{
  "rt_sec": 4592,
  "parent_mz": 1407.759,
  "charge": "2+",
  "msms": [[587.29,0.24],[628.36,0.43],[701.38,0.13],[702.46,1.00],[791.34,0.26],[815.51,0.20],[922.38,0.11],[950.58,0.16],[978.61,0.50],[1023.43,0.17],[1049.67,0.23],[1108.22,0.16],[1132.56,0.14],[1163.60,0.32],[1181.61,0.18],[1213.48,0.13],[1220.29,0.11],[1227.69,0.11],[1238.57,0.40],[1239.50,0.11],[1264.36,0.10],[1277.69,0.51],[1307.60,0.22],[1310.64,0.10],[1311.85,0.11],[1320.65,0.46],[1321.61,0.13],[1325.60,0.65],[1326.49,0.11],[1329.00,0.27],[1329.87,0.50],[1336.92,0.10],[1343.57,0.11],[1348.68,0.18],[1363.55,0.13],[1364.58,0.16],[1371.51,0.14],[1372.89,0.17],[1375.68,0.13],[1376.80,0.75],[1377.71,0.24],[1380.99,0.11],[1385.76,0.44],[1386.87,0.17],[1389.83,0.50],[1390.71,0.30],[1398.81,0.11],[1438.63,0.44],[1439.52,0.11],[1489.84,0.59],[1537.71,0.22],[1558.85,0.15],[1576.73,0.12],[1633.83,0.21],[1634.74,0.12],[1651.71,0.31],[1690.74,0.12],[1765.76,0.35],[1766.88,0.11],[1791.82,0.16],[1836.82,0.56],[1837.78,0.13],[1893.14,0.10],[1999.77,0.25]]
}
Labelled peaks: 702.46 b2; 1376.80 b8; 1325.60 y13; 1489.84 b9; 1836.82 y18; 1277.69 b7; 978.61 b4; 1320.65 b21 2+; 1438.63 y14; 628.36 y6; 1238.57 y12; 1765.76 y17; 1163.60 b6; 1651.71 y16; 791.34 y7; 1999.77 y19; 1377.71 b8 M+1; 587.29 b1; 1049.67 b5; 1307.60 y13-H2O; 1537.71 y15; 1633.83 b11; 815.51 b3; 1181.61 y11; 1348.68 a8; 1023.43 y9; 950.58 a4; 1791.82 b13; 1558.85 b10-H2O; 1837.78 y18 M+1; 1576.73 b10; 1326.49 y13 M+1; 1227.69 b19 2+; 1398.81 precursor-H2O 2+; 1439.52 y14 M+1; 922.38 y8; 1239.50 y12 M+1; 1766.88 y17 M+1; 1893.14 b14
Call: [TMT6plex]-K[TMT6plex]DLYANNVLSGGTTMYPGIADR
Match probability: 0.99
Alternative assignments: none found
Modified residues: a TMT 6/10/11-plex tag on the N-terminus and a TMT 6/10/11-plex tag on K1 | Cleavages seen: 17 of 21 | Order not fixed by the main ion series: G12-T13, P17-I19, A20-D21

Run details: organism=Homo sapiens. Sample details: material: formalin-fixed paraffin-embedded tumour tissue; clinical group: soft tissue sarcoma; mixed: 10 sarcoma patient samples plus pooled reference; fraction: high-pH fraction 05. The proteins underwent trypsin digestion. Recorded with CID fragmentation (instrument: Orbitrap Fusion Lumos). Fragment tolerance: 0.5 m/z.